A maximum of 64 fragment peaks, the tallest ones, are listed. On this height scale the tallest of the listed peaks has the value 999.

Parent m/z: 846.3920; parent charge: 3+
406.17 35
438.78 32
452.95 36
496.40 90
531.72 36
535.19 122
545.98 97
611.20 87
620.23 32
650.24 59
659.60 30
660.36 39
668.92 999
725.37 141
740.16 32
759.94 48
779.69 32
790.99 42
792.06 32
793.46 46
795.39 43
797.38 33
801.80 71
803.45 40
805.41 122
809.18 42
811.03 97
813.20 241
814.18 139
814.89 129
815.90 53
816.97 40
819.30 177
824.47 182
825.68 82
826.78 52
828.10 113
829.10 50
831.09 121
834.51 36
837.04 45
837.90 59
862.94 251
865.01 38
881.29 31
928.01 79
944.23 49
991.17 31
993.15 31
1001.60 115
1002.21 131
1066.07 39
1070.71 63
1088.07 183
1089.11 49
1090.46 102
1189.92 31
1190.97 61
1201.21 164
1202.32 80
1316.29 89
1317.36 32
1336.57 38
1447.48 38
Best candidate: [+229.1629]-RIQNYSVMDIC[+57.0215]DYDESSGR - high, 99%
PTMs: a TMT 6/10/11-plex tag on the N-terminus and carbamidomethylation on C11
Calculated monoisotopic mass: 2536.1525 Da
Mass error: +0.6 ppm
Matched intensity: 57%
Protein's organism: Homo sapiens
Measured neutral mass: 2536.154 Da
What each peak is:
406.17	y(4)
496.40	b(6)²⁺
535.19	y(5)
545.98	b(7)²⁺
611.20	b(8)²⁺
668.92	b(9)²⁺
725.37	b(10)²⁺
805.41	b(11)²⁺
813.20	y(7)
814.18	y(7) M+1
862.94	b(12)²⁺
944.23	b(13)²⁺
1002.21	b(14)²⁺
1088.07	y(9)
1089.11	y(9) M+1
1090.46	b(7)
1201.21	y(10)
1202.32	y(10) M+1
1316.29	y(11)
1317.36	y(11) M+1
1336.57	b(9)
1447.48	y(12)

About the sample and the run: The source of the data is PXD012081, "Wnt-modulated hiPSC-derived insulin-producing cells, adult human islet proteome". Species: Homo sapiens. Experimental condition: run type: fraction series; material: hiPSC-derived pancreatic endocrine cells and adult pancreatic islets (mixed in TMT pool); extract: basic pH reversed-phase peptide fraction. Digested with trypsin. Recorded with CID fragmentation (instrument: Orbitrap Fusion). Fragment m/z values are accurate only to about 0.5.